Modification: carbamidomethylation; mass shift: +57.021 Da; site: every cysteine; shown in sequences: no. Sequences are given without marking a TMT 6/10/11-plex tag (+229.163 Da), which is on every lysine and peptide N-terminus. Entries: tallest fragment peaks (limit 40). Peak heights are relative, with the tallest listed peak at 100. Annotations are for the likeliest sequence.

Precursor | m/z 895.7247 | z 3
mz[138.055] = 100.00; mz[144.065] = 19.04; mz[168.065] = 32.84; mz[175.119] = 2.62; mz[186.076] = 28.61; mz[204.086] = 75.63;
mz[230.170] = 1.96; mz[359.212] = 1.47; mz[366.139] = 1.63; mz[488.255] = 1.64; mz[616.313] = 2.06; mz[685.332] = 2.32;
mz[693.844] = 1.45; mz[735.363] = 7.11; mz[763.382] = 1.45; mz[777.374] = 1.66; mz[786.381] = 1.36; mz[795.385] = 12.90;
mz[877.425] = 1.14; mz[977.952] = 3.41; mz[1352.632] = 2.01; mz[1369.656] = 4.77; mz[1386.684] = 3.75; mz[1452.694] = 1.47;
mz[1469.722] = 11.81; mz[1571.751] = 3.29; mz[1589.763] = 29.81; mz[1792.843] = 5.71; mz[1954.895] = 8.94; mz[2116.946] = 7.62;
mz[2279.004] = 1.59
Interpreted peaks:
HexNAc fragment oxonium 138.055
HexNAc fragment oxonium 144.065
HexNAc-2H2O oxonium 168.065
y1 175.119
HexNAc-H2O oxonium 186.076
HexNAc oxonium 204.086
tag ion 230.170
b1 359.212
HexHexNAc oxonium 366.139
b2 488.255
b3 616.313
Y0++ 693.844
b4 763.382
Y1++ 795.385
b5 877.425
Y3++ 977.952
Y0 1386.684
Y1 1589.763
Y2 1792.843
Y3 1954.895
Y4 2116.946
Y5 2279.004
Match: EEQFN(HexNAc4Hex3)STFR
How sure: good, 90%
Other candidates: -
Formula: C108[13C]4H174N19[15N]O55; Precursor error: -0.6 ppm; Bond coverage: 6 of 8; Order taken from the database: S6-F8

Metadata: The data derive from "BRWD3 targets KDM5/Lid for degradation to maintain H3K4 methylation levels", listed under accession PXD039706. Species sampled: Drosophila melanogaster. Conditions of this sample: material: embryos; time: 18-24 h after egg laying; extract: anti-HA immunoprecipitation; mixed conditions: BRWD3-HA IP and Oregon-R control IP, 3 replicates each. Digestion protease: trypsin. The instrument in this experiment was Orbitrap Fusion; ions were fragmented by HCD.